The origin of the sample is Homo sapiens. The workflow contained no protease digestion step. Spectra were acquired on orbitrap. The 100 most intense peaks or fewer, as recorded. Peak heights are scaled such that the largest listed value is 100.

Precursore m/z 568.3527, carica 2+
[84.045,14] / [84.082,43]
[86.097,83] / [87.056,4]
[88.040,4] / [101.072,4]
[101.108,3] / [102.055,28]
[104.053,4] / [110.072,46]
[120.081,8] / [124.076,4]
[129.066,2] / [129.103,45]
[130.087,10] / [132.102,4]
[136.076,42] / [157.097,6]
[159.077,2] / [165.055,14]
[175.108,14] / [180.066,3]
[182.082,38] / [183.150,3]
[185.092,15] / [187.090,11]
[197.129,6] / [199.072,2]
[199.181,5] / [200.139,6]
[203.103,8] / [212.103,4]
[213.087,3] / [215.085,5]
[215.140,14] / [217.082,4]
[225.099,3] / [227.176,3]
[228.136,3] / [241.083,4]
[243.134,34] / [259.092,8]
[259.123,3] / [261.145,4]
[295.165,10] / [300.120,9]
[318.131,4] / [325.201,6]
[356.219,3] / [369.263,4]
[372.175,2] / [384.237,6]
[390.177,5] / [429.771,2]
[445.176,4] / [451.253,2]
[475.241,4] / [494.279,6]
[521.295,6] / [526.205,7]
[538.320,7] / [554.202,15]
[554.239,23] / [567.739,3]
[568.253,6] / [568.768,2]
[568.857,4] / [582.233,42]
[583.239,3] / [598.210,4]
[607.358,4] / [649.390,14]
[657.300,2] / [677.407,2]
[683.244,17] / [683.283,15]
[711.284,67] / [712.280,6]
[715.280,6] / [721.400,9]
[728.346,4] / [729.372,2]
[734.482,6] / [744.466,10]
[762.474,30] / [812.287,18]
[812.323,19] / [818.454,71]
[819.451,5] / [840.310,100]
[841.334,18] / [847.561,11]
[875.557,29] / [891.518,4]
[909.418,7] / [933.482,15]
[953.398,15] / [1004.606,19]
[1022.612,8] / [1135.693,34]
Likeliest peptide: NLRHKLLEL, 98%
Modifications: none
Molecular formula: C51H90N16O13
Precursor error: +3.1 ppm
Cleavages seen: 7 of 8
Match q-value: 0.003
From protein: Transport and Golgi organization protein 1 homolog (MIA3, Q5JRA6)
Location: 1621-1629
Organism: Homo sapiens
Annotation:
  132.102 y1
  261.145 y2
  228.136 b2
  384.237 b3
  521.295 b4
  649.390 b5
  325.201 b5²⁺
  762.474 b6
  875.557 b7
  1004.606 b8
  243.134 y2-H2O
  356.219 y3-H2O
  744.466 b6-H2O
  429.771 b7-NH3²⁺
  87.056 a1
  200.139 a2
  734.482 a6
  847.561 a7
  1135.693 parent
  84.045 E-H2O immonium
  84.082 K-NH3 immonium
  86.097 L/I immonium
  101.108 K immonium
  102.055 E immonium
  110.072 H immonium
Probable co-eluting peptide: TTDPNIRVGY (2+), giving y1 182.082, b2 203.103, b3 318.131, y5 607.358, y6 721.400, y7 818.454, y8 933.482